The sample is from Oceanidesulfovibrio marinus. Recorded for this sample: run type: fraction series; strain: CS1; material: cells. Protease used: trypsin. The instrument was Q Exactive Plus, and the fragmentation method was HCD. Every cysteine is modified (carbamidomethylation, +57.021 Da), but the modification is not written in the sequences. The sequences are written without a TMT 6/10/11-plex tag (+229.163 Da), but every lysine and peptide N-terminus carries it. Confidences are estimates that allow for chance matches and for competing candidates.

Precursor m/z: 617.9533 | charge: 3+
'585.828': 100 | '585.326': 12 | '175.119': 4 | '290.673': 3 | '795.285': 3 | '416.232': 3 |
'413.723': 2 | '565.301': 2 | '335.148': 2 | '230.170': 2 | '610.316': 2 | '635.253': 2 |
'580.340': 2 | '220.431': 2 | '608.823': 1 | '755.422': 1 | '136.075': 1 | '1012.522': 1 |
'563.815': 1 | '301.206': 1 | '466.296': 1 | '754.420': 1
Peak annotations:
175.119 y1 +R
335.148 y2 +C
635.253 y5 +AND
795.285 y6 +C
466.296 b2 +HV
580.340 b3 +N
290.673 b3 2+
413.723 b5-H2O 2+
136.075 immonium Y
230.170 cleaved tag
Likeliest peptide: HVNYTNVCANDCR
Confidence in the match: 0.90
Next best: -
Formula: C72[13C]4H119N24[15N]O25S2 | Calculated mass: 1850.8355 Da | Source protein: Aminodeoxyfutalosine synthase (mqnE, A0ABX6NH75) | Protein positions: 65-77 | Protein's organism: Oceanidesulfovibrio marinus | Precursor neutral mass: 1850.838 Da | Order not fixed by the main ion series: H1-V2, Y4-V7, A9-D11